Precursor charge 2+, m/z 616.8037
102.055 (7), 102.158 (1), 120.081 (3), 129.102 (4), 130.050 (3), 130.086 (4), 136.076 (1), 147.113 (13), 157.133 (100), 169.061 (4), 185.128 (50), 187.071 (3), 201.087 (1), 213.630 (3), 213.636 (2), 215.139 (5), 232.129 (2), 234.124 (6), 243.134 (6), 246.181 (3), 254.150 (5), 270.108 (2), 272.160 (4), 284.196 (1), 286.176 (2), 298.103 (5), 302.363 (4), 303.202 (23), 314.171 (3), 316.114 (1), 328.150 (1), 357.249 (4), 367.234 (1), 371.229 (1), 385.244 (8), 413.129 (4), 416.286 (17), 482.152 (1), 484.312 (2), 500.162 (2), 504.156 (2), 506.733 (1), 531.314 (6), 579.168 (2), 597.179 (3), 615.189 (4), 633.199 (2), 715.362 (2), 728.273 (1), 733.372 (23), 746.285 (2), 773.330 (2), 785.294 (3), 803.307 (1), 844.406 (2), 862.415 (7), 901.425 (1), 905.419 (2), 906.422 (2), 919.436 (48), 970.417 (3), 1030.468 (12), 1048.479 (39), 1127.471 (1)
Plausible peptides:
* ALEGEDSDIGVK | 99%
Mods: none | Precursor mass error: -0.3 ppm | Bond coverage: 9 of 11 | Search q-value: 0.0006 | From protein: Elongation factor Tu (tuf1, Q5ZYP5) | Protein positions: 178-189 | Protein's organism: Legionella pneumophila | Residues whose order the peaks leave open: A1-L2, D6-S7
Explained peaks:
- a2, 157.133
- b2, 185.128
- y9, 919.436
- y10, 1048.479
- y7, 733.372
- y3, 303.202
- y4, 416.286
- y1, 147.113
- y10-H2O, 1030.468
- E immonium, 102.055
- y8, 862.415
- y5, 531.314
- int(LE), 243.134
- int(EGE-H2O), 298.103
- int(LE-CO), 215.139
- y1-NH3, 130.086
- int(EG-H2O), 169.061
- y1-H2O, 129.102
- int(EG), 187.071
- y2, 246.181
- b3, 314.171
- a3, 286.176
- y7-H2O, 715.362
- y8-H2O, 844.406
- y9-H2O, 901.425
- int(EGE), 316.114

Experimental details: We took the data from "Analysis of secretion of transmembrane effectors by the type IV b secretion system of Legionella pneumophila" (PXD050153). Organism(s): Legionella pneumophila. Digestion enzyme: trypsin. The measurements used Q Exactive as the mass spectrometer and HCD for fragmentation.